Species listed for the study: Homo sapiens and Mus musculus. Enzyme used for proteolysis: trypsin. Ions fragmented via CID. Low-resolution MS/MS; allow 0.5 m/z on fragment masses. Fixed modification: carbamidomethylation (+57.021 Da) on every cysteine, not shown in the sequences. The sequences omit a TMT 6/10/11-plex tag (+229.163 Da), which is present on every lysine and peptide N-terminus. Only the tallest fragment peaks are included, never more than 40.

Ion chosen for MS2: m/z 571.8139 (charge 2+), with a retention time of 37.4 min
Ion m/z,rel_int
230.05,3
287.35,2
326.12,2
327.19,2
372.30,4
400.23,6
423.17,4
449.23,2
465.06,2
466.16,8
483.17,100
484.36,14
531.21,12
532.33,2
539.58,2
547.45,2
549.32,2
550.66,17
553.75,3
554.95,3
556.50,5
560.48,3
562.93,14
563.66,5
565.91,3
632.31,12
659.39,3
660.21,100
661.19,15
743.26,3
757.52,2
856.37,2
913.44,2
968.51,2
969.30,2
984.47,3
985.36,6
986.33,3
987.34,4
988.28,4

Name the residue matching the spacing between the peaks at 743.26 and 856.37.
The gap is 113.11, which matches leucine or isoleucine (L/I), residue mass 113.08.

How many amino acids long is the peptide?
Residue count: 8.

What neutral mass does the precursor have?
With 1.00728 as the proton mass, (m/z − 1.00728) × 2 = 1141.613 Da.

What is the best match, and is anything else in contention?
GIMEPPNR - 99%

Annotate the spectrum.
y4 = 483.17; y6 = 743.26; y7 = 856.37; b2 = 400.23; b3 = 531.21; b4 = 660.21; b7 = 968.51; y4-NH3 = 466.16; a4 = 632.31; parent-H2O^2 = 562.93; y4 isotope = 484.36; b3 isotope = 532.33; b4 isotope = 661.19

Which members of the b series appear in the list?
b2, b3, b4 and b7.